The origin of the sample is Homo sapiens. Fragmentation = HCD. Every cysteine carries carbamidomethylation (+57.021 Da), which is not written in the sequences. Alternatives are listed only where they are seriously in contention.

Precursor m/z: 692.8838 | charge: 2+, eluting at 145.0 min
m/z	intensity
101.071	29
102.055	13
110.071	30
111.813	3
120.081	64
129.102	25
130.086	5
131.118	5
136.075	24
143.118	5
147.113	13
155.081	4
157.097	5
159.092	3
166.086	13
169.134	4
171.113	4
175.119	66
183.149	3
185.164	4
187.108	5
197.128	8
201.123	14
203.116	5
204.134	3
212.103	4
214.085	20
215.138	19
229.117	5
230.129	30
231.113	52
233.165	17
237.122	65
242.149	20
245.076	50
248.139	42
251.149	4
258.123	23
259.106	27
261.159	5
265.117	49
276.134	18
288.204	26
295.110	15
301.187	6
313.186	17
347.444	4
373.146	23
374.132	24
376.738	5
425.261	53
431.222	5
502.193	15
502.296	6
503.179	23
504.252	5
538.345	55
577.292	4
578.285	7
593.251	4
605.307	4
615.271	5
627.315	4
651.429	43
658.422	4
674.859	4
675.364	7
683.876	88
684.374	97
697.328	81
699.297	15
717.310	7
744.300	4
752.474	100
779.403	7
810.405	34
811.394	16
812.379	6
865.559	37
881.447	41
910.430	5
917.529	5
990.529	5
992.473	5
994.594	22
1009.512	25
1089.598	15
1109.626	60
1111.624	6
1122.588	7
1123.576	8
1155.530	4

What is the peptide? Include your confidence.
QFDELTLLHLR [99%]

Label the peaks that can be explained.
y6 = 752.474, precursor-NH3^2 = 684.374, precursor-H2O^2 = 683.876, y1 = 175.119, immonium F = 120.081, y9 = 1109.626, y4 = 538.345, y3 = 425.261, int DE = 245.076, y5 = 651.429, a2 = 248.139, y7 = 865.559, immonium H = 110.071, a1 = 101.071, b2-NH3 = 259.106, y2 = 288.204, b3-NH3 = 374.132, b3-H2O = 373.146, b2-H2O = 258.123, b4-NH3 = 503.179, y8 = 994.594, int LT = 215.138, b2 = 276.134, b4-H2O = 502.193, immonium E = 102.055, int LT-H2O = 197.128, b6-NH3 = 717.310, b5-H2O = 615.271, y6^2 = 376.738, int LH = 251.149

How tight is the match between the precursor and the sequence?
A theoretical m/z of 692.8828 puts the error at +1.4 ppm.

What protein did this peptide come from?
Heat shock protein 75 kDa, mitochondrial (TRAP1, Q12931), residues 530 to 540.

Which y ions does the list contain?
y1, y2, y3, y4, y5, y6, y7, y8 and y9.